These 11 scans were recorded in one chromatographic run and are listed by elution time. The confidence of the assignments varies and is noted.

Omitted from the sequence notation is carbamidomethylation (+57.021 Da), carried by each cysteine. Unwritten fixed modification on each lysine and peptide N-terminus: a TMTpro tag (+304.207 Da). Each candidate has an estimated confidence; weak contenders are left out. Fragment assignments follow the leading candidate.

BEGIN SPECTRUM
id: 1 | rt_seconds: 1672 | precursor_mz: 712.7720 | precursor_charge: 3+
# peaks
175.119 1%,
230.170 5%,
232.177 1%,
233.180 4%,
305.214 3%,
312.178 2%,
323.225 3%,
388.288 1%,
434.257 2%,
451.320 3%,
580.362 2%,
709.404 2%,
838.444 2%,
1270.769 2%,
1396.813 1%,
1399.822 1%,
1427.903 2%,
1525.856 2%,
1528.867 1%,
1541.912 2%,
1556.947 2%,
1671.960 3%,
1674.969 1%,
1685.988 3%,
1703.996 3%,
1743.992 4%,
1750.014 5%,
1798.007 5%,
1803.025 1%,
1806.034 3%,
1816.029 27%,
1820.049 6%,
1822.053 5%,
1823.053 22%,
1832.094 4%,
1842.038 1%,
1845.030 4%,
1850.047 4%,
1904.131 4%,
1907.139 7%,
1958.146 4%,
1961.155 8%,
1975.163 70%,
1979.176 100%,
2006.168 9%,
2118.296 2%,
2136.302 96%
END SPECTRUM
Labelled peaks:
451.320: y1
580.362: y2
709.404: y3
838.444: y4
434.257: b1
1427.903: b4
1556.947: b5
1685.988: b6
2136.302: p
305.214: intact tag
Best match: EKKEEEK 0.70; else EKEKEEK 0.10; else KEKEEEK 0.05
Different peptides fit this precursor.

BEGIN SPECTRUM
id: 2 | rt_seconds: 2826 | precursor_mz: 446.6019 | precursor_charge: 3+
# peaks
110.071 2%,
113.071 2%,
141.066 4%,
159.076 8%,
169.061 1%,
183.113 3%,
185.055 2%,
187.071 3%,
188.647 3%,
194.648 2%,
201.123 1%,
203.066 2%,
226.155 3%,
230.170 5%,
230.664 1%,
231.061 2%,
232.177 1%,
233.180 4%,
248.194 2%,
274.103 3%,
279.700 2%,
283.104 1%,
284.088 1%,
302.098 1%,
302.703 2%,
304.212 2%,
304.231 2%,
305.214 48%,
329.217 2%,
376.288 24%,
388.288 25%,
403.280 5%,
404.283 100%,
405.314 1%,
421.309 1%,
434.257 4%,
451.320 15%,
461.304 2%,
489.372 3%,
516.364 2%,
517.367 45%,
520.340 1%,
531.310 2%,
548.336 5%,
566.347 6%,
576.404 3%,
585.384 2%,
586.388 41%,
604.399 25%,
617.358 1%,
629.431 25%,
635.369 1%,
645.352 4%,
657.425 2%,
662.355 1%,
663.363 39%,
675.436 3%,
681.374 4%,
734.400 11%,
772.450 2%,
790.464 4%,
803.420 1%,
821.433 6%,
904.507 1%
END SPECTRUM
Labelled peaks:
451.320: y1
548.336: y2
663.363: y3
734.400: y4
821.433: y5
404.283: b1
517.367: b2
604.399: b3
675.436: b4
790.464: b5
531.310: y2-NH3
645.352: y3-H2O
803.420: y5-H2O
586.388: b3-H2O
657.425: b4-H2O
772.450: b5-H2O
376.288: a1
489.372: a2
576.404: a3
141.066: SA-H2O internal
159.076: SA internal
183.113: LS-H2O internal
187.071: AD internal
201.123: LS internal
274.103: SAD internal
284.088: ADD[Dehydrated] internal
305.214: intact tag
Best match: VLSADD[Dehydrated]K 0.55; else VLSAD[Dehydrated]DK 0.30
The doubt is over which residue is modified.

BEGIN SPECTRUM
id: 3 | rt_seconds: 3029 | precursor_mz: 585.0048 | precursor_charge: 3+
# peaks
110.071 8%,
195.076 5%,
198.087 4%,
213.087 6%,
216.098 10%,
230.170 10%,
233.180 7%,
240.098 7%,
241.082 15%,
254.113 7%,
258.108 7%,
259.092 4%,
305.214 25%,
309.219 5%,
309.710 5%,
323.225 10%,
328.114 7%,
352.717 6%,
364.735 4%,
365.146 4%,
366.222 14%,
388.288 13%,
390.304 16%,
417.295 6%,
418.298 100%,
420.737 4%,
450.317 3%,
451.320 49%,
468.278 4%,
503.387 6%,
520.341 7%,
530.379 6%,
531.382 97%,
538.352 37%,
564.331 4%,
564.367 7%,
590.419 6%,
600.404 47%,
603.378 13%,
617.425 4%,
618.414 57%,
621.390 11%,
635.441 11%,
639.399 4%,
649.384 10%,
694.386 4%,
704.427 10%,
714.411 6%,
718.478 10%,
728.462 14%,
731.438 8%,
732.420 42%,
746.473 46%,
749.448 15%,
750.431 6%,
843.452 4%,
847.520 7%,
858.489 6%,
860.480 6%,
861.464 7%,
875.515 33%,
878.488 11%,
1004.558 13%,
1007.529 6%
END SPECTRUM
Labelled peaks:
451.320: y1
538.352: y2
621.390: y3
749.448: y4
878.488: y5
1007.529: y6
418.298: b1
531.382: b2
618.414: b3
746.473: b4
875.515: b5
1004.558: b6
520.341: y2-H2O
603.378: y3-H2O
731.438: y4-H2O
732.420: y4-NH3
366.222: y4-H2O(2+)
860.480: y5-H2O
861.464: y5-NH3
600.404: b3-H2O
728.462: b4-H2O
858.489: b5-NH3
390.304: a1
503.387: a2
590.419: a3
718.478: a4
847.520: a5
198.087: SQ-H2O internal
216.098: SQ internal
240.098: QE-H2O internal
241.082: EE-H2O internal
258.108: QE internal
259.092: EE internal
305.214: intact tag
Best match: LLSQEEQT[Dehydrated]SK 0.85
Mods: dehydration on T8 | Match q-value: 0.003 | Source protein: Ras/Rap GTPase-activating protein SynGAP (Syngap1, Q9QUH6)

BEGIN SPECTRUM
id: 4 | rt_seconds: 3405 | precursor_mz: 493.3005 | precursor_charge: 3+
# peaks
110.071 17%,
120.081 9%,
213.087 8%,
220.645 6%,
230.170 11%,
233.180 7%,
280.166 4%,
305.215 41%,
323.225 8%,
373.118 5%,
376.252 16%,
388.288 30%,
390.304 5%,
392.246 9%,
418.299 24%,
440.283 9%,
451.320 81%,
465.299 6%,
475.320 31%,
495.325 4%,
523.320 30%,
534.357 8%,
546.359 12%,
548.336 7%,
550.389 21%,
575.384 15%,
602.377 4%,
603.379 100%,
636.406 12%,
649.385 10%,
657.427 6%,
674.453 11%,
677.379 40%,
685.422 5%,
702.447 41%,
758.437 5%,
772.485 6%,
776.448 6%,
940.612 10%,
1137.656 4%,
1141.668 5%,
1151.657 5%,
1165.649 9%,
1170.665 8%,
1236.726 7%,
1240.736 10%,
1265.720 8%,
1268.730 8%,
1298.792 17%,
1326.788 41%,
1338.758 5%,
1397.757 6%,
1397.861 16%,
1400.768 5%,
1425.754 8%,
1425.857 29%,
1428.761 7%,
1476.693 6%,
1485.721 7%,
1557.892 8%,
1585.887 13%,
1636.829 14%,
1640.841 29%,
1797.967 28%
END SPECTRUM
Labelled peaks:
451.320: y1
548.336: y2
677.379: y3
776.448: y4
418.299: b1
475.320: b2
603.379: b3
702.447: b4
758.437: y4-H2O
685.422: b4-NH3
390.304: a1
575.384: a3
674.453: a4
305.215: intact tag
Best match: LGQVVED[Dehydrated]K 0.75; else LGQVVE[Dehydrated]DK 0.10
The doubt is over which residue is modified.
Source protein: cGMP-dependent 3',5'-cyclic phosphodiesterase (Pde2a, Q01062)

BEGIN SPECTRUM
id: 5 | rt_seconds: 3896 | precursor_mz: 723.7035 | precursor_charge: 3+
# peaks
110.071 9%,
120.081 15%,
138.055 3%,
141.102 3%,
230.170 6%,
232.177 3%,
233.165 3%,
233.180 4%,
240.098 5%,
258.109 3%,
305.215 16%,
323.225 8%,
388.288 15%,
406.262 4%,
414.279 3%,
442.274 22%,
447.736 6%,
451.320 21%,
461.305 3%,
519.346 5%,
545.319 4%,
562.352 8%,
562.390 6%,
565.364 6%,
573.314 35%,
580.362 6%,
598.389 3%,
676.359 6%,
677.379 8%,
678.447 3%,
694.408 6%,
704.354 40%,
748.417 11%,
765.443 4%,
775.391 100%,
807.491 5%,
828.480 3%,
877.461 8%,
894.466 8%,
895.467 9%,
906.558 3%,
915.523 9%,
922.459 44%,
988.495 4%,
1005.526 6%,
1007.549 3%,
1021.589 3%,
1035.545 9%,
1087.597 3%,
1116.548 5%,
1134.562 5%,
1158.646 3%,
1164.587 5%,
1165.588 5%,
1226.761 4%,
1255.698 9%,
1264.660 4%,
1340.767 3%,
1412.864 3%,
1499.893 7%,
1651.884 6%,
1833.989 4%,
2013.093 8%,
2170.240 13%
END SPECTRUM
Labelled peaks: no assignments
Best match: unknown

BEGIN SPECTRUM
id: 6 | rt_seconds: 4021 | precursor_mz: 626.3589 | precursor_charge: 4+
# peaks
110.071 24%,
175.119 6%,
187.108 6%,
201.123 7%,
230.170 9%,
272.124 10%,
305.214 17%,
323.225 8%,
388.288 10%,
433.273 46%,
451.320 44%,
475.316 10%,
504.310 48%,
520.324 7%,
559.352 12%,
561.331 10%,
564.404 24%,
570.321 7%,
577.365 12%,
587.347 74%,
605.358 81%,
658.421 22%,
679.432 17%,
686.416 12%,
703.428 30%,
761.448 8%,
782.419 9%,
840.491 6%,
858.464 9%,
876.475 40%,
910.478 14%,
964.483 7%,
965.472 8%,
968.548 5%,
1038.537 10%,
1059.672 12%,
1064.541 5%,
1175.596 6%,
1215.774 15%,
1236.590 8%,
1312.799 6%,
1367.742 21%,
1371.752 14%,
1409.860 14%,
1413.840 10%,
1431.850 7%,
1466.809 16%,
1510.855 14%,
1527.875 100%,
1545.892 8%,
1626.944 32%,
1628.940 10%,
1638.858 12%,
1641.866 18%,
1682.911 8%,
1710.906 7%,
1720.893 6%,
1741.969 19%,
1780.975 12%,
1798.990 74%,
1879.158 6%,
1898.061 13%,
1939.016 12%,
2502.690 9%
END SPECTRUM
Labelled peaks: no assignments
Best match: unassigned

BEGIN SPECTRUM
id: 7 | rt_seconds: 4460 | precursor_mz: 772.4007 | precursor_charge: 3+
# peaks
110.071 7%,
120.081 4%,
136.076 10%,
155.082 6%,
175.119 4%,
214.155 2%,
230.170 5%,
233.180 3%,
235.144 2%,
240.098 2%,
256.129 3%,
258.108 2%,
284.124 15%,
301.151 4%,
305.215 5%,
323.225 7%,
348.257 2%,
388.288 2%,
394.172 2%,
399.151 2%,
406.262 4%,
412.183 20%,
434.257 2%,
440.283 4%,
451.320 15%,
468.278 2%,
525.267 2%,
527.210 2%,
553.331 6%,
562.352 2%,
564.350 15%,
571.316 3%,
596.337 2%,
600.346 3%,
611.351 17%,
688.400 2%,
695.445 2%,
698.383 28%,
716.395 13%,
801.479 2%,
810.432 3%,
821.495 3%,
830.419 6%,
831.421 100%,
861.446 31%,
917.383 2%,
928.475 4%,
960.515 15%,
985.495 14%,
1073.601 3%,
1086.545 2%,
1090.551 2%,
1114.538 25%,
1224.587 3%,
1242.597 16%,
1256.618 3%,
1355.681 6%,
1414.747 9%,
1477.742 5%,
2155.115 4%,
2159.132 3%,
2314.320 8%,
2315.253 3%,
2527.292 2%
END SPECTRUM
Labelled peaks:
451.320: y1
611.351: y2
698.383: y3
861.446: y4
960.515: y5
1073.601: y6
406.262: b1
553.331: b2
716.395: b3
831.421: b4
928.475: b5
985.495: b6
1114.538: b7
1242.597: b8
1355.681: b9
1224.587: b8-H2O
688.400: a3
1086.545: a7
155.082: PG internal
240.098: EQ-H2O internal
258.108: EQ internal
284.124: PGE internal
399.151: DPGE internal
412.183: PGEQ internal
525.267: PGEQI internal
120.081: imm F
136.076: imm Y
305.215: intact tag
Best match: TFYDPGEQIVYSCK 0.99
Mods: only the fixed ones | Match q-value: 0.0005 | Source protein: Beta-2-glycoprotein 1 (Apoh, A6HK92)

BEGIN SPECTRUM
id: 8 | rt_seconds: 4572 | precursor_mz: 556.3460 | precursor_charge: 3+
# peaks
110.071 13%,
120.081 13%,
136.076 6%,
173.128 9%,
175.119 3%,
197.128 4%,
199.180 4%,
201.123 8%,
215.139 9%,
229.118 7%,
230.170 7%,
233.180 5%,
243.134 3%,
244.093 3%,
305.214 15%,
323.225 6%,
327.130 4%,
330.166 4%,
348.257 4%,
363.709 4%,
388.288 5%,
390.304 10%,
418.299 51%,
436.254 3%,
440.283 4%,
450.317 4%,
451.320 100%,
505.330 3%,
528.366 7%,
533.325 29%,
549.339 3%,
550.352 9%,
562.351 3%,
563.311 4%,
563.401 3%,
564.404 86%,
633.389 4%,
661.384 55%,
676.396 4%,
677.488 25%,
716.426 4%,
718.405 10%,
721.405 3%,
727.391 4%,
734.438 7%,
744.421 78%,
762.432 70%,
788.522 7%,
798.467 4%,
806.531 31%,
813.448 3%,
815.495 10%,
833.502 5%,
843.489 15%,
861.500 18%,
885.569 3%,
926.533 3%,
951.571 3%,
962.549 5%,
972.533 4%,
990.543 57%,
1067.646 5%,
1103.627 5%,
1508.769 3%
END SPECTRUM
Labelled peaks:
451.320: y1
564.404: y2
677.488: y3
806.531: y4
418.299: b1
533.325: b2
661.384: b3
762.432: b4
861.500: b5
990.543: b6
1103.627: b7
788.522: y4-H2O
744.421: b4-H2O
843.489: b5-H2O
972.533: b6-H2O
390.304: a1
505.330: a2
633.389: a3
734.438: a4
833.502: a5
962.549: a6
173.128: TV-CO internal
201.123: TV internal
215.139: EI-CO internal
229.118: VE internal
243.134: EI internal
244.093: N[Deamidated]Q internal
330.166: TVE internal
305.214: intact tag
Best match: IN[Deamidated]QTVEILK 0.99
Mods: deamidation on N2 | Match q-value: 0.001

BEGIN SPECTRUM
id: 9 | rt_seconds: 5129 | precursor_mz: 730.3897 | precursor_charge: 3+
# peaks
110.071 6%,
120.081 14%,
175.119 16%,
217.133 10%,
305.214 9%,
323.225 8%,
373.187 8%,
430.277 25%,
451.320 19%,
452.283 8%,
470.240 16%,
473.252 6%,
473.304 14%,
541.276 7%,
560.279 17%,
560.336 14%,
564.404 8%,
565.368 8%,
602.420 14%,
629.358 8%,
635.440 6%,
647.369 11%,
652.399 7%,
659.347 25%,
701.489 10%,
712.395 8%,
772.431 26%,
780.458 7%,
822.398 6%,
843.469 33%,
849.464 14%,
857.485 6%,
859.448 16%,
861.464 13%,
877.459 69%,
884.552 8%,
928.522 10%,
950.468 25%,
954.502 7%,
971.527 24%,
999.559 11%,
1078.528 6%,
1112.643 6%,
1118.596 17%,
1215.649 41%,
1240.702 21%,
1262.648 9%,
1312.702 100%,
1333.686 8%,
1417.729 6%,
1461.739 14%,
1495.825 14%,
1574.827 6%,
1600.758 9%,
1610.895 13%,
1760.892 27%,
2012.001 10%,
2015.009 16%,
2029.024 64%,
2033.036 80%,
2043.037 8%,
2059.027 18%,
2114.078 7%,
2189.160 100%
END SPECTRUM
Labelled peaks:
175.119: y1
560.279: y6
659.347: y7
772.431: y8
843.469: y9
971.527: y10
1118.596: y11
1215.649: y12
1312.702: y13
473.304: b2
560.336: b3
647.369: b4
877.459: b6
1417.729: b11
954.502: y10-NH3
629.358: b4-H2O
859.448: b6-H2O
849.464: a6
2189.160: p
373.187: PFQ internal
470.240: PPFQ internal
541.276: PPFQA internal
120.081: imm F
305.214: intact tag
Best match: PASSTEPPFQALVEAAGGR 0.99
Mods: only the fixed ones | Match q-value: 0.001 | Source protein: Similar to human chromosome 2 open reading frame 72 (C9h2orf72, D4A6R4)

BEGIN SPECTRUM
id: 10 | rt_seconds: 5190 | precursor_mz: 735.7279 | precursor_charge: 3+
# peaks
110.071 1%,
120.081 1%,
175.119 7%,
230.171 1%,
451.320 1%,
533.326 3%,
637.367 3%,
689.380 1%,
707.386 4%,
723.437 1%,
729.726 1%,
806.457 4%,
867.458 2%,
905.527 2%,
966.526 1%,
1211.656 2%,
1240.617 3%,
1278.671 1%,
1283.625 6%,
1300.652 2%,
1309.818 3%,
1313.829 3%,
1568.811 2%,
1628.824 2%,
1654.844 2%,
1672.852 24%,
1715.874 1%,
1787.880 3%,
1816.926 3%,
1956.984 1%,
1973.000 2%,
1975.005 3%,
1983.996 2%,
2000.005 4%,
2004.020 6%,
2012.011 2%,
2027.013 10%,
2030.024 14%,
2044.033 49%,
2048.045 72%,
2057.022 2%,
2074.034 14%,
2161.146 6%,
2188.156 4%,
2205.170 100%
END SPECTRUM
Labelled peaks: no assignments
Best match: unidentified

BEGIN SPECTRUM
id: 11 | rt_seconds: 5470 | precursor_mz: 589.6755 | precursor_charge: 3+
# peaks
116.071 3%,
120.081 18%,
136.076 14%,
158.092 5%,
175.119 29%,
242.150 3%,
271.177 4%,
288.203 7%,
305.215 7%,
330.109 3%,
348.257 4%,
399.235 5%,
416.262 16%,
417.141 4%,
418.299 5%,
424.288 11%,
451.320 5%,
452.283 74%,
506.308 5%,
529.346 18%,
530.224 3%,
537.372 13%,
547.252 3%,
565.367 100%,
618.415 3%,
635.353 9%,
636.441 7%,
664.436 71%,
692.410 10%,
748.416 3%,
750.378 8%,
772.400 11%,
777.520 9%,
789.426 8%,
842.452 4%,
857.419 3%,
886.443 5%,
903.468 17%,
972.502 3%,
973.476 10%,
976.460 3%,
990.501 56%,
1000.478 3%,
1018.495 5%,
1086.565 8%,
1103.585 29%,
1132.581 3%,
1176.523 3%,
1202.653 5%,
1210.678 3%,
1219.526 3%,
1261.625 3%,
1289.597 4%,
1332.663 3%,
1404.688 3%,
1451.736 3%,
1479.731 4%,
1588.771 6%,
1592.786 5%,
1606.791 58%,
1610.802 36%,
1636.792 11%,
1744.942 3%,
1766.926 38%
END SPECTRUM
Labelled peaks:
175.119: y1
288.203: y2
416.262: y3
529.346: y4
692.410: y5
789.426: y6
903.468: y7
990.501: y8
1103.585: y9
1202.653: y10
452.283: b1
565.367: b2
664.436: b3
777.520: b4
158.092: y1-NH3
271.177: y2-NH3
399.235: y3-NH3
772.400: y6-NH3
886.443: y7-NH3
973.476: y8-NH3
1086.565: y9-NH3
424.288: a1
537.372: a2
636.441: a3
242.150: LQ internal
120.081: imm F
136.076: imm Y
305.215: intact tag
Best match: FIVLSNN[Ammonia-loss]YLQIR 0.75

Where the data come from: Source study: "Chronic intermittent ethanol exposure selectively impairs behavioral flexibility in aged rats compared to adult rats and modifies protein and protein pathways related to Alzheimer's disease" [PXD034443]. In terms of species, the sample is from Rattus norvegicus. enzyme=trypsin. MS instrument: Q Exactive HF.